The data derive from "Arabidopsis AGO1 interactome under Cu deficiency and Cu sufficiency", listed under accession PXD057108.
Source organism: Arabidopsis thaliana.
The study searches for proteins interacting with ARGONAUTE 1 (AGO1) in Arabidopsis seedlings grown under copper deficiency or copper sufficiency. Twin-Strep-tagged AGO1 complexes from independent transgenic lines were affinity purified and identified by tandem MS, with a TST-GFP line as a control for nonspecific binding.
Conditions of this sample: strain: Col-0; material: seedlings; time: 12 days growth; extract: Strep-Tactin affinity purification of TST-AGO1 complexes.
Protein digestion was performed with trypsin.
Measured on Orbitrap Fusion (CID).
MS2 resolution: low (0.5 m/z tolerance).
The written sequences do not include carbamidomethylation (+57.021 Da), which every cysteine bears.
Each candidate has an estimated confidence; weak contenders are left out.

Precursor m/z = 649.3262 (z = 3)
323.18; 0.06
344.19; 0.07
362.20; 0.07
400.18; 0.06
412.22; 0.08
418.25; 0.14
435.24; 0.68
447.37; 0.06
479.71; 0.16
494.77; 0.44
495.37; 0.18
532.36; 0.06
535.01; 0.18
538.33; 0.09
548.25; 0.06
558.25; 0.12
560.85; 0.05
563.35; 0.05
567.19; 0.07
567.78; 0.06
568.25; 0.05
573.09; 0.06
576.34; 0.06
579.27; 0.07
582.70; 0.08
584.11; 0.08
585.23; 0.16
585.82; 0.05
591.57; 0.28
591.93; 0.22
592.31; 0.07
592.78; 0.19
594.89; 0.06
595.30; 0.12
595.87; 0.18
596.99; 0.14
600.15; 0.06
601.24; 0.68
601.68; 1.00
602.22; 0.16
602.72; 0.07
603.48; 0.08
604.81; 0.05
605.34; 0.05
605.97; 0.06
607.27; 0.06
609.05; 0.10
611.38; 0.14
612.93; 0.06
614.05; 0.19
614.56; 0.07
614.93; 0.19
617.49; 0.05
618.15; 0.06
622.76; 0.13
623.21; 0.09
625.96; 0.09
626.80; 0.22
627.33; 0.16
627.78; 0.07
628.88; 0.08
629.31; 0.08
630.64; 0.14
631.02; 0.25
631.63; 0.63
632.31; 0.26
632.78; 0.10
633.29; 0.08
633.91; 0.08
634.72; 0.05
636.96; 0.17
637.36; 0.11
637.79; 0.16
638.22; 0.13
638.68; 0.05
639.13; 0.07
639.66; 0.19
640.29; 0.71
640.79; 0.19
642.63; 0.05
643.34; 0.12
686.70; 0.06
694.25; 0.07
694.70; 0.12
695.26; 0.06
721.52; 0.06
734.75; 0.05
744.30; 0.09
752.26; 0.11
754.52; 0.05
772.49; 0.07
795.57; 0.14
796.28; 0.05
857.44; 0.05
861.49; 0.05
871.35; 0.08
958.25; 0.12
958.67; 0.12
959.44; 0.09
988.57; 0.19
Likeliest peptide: SGPDSDGRVSPFVSPGVASK, probability 90%
PTMs: none | Formula: C83H132N24O30 | Mass error: +1.4 ppm | Intensity explained: 19% | Bonds covered: 5 of 19
Explained peaks: b12^2+ or y18^3+ 601.68, y10^2+ 494.77, y10 988.57, b10^2+ 479.71, y7-H2O 627.33, y16^2+ 795.57, y6 558.25, y14^2+ or b14^2+ 694.70, y15^2+ 752.26, y8 or a8 744.30, y11^2+ 538.33, b9 871.35